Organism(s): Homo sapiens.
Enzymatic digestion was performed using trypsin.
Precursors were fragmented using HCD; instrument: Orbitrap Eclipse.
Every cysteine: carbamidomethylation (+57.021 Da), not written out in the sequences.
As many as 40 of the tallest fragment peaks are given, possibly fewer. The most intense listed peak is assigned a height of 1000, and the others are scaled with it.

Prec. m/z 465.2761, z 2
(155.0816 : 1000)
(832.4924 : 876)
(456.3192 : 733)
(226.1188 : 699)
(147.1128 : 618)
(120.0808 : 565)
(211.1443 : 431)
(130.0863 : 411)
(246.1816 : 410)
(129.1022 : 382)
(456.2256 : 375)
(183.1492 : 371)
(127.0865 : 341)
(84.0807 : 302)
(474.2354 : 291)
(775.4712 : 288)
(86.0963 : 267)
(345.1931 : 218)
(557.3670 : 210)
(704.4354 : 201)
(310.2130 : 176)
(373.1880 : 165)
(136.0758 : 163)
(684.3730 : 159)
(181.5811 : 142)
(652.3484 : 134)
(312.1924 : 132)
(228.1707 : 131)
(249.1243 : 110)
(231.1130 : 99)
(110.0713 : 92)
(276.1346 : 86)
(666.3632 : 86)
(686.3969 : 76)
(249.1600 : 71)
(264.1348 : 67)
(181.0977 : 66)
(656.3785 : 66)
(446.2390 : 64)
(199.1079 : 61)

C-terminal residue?
That is lysine (K).

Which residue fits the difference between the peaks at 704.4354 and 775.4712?
Spacing 71.0358 -> alanine (A), residue mass 71.0371.

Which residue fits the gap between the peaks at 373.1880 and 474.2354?
A gap of 101.0474 fits threonine (T), residue mass 101.0477.

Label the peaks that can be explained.
y1 +K 147.1128
y2 +V 246.1816
y4 +PL 456.3192
y5 +T 557.3670
y6 +F 704.4354
y7 +A 775.4712
y8 +G 832.4924
b2 +PG 155.0816
b3 +A 226.1188
b4 +F 373.1880
b5 +T 474.2354
b7 +PL 684.3730
y1-H2O 129.1022
y1-NH3 130.0863
y2-H2O 228.1707
b5-H2O 456.2256
b7-H2O 666.3632
a2 127.0865
a4 345.1931
a5 446.2390
a7 656.3785
internal TP-H2O 181.0977
internal PL-CO 183.1492
internal TP 199.1079
internal PL 211.1443
internal FT-H2O 231.1130
internal FT 249.1243
internal GAF 276.1346
internal PLV 310.2130
internal TPL 312.1924
imm. K-NH3 84.0807
imm. L/I 86.0963
imm. F 120.0808

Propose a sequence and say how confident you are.
  PGAFTPLVK	99%